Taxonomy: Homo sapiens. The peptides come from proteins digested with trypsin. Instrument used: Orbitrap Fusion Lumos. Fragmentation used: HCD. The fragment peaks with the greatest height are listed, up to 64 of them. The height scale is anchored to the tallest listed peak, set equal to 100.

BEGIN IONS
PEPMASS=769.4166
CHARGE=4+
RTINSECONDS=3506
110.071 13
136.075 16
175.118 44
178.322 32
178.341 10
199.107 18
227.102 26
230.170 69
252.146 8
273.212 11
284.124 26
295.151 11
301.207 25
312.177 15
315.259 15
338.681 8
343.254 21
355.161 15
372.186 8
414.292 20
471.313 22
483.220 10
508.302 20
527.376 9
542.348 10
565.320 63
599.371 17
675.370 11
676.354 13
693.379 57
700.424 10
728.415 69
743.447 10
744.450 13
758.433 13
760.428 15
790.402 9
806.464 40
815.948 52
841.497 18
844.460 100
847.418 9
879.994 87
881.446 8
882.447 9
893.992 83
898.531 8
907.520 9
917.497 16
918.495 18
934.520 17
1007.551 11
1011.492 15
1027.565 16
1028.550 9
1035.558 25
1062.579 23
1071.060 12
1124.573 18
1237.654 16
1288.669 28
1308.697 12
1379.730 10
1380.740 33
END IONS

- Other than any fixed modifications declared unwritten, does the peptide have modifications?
  Yes, the following: a TMT 6/10/11-plex tag on the N-terminus and a TMT 6/10/11-plex tag on K10.

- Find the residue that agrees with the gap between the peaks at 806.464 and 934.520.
  Gap: 128.056 | Match: glutamine (Q) | Residue mass: 128.059

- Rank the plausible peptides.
  [+229.1629]-IQAGEIGEMK[+229.1629]DGVPEGAQLQGPVHR, probability 0.99

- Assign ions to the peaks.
    175.118 y1
  312.177 y2
  508.302 y4
  565.320 y5
  693.379 y6
  806.464 y7
  934.520 y8
  1062.579 y10
  1288.669 y12
  343.254 b1
  471.313 b2
  542.348 b3
  599.371 b4
  728.415 b5
  841.497 b6
  1027.565 b8
  758.433 b10²⁺
  815.948 b11²⁺
  844.460 b12²⁺
  893.992 b13²⁺
  1035.558 b16²⁺
  1071.060 b17²⁺
  295.151 y2-NH3
  676.354 y6-NH3
  338.681 y6-NH3²⁺
  917.497 y8-NH3
  315.259 a1
  199.107 internal PE-CO
  227.102 internal PE
  284.124 internal PEG
  355.161 internal PEGA
  483.220 internal PEGAQ
  675.370 internal GEMK[+229.1629]
  110.071 imm. H
  230.170 cleaved tag
  918.495 y8-NH3 iso1

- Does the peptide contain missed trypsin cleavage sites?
  1 altogether: after K10.